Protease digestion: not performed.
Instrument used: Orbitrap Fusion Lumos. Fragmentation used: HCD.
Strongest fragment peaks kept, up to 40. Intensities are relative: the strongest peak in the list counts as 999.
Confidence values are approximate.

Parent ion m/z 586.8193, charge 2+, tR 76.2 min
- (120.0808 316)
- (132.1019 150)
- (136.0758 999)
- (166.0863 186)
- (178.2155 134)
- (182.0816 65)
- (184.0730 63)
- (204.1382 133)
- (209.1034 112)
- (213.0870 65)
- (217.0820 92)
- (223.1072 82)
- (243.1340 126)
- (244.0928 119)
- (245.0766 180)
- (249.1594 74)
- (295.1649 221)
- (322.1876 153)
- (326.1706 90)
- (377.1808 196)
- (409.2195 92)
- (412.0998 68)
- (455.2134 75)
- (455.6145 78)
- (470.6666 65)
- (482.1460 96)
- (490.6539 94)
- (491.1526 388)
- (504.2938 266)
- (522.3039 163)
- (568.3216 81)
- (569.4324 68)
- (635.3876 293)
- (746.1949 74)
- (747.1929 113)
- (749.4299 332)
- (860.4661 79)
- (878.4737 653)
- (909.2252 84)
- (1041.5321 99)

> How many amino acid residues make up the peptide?
10 residues.

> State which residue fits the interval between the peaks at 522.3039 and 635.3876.
A residue mass of 113.0841, that of leucine or isoleucine (L/I), matches the observed gap of 113.0837.

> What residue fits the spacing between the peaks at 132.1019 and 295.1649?
The gap amounts to 163.0630; the matching residue is tyrosine (Y) at residue mass 163.0633.

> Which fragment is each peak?
ion	m/z
y1	132.1019
y2	295.1649
b2	209.1034
b3	322.1876
b4	409.2195
b5	522.3039
b6	635.3876
b7	749.4299
b8	878.4737
b9	1041.5321
b5-H2O	504.2938
b8-H2O	860.4661
int NE	244.0928
Imm-Y	136.0758

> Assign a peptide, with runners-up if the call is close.
AHLSIINEYL (high, 99%)

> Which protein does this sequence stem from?
Ras GTPase-activating-like protein IQGAP1 (IQGAP1, P46940), residues 1246 to 1255.